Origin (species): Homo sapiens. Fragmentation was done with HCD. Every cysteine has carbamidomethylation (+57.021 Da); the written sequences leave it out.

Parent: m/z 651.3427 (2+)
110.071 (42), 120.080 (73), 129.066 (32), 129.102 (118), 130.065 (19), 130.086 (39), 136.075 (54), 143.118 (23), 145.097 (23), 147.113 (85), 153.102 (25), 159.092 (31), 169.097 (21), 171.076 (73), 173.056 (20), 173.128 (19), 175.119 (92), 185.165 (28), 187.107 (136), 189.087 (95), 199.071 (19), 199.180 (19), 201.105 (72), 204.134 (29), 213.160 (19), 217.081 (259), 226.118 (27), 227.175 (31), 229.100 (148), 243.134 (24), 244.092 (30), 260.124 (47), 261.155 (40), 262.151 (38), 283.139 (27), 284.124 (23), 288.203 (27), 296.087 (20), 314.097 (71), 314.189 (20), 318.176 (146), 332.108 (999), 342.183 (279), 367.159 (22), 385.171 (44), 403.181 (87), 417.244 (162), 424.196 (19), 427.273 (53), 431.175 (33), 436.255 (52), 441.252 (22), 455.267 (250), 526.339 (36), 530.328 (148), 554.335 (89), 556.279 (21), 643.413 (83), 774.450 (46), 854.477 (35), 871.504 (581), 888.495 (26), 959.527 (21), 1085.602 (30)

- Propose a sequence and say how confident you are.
  TDDVPMILVGNK
Conf.: near certain
Could also be: nothing close

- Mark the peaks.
  y1 147.113
y2 261.155
y3 318.176
y4 417.244
y5 530.328
y6 643.413
y7 774.450
y8 871.504
y8++ 436.255
y10 1085.602
b2 217.081
b3 332.108
b4 431.175
y1-H2O 129.102
y1-NH3 130.086
y8-NH3 854.477
b2-H2O 199.071
b3-H2O 314.097
a2 189.087
a4 403.181
internal LV-CO 185.165
internal IL-CO 199.180
internal PM-CO 201.105
internal LV 213.160
internal IL 227.175
internal PM 229.100
internal PMI 342.183
internal VPMI 441.252
internal PMIL 455.267
internal PMILV 554.335

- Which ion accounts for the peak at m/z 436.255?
  Ion: y8++. m/z: 436.255. Corresponds to the last 8 residues (PMILVGNK), charge 2+.

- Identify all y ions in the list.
  y1, y2, y3, y4, y5, y6, y7, y8 and y10.

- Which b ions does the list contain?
  b2, b3 and b4.

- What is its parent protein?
  Ras-related protein Rap-1b (RAP1B, P61224), residues 106 to 117 (other genes whose proteins hold it: 1).